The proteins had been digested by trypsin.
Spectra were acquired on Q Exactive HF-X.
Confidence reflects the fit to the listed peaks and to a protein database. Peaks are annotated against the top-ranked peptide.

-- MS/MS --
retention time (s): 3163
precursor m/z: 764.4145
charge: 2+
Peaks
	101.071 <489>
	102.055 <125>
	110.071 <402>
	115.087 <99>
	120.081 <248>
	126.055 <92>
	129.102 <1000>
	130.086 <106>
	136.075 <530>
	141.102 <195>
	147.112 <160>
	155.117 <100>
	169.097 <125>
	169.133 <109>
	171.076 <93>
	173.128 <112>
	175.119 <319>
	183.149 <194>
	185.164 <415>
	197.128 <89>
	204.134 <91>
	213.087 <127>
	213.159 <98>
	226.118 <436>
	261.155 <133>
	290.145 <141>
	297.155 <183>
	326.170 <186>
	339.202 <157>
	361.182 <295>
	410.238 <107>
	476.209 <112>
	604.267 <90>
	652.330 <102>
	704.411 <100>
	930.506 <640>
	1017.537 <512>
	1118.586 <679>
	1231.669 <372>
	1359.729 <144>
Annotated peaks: y1 at 175.119; y6 at 704.411; y8 at 930.506; y9 at 1017.537; y10 at 1118.586; y11 at 1231.669; y12 at 1359.729; b2 at 169.097; b3 at 297.155; b4 at 410.238; a2 at 141.102; int. PQL at 339.202; imm. Q at 101.071; imm. E at 102.055
Ranking:
* APQLTSPELMALTR (0.99)
Modified residues: none; Calculated mass: 1526.8127 Da; Mass error: +1.2 ppm; Explained intensity: 43%; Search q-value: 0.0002; Neutral mass: 1526.814 Da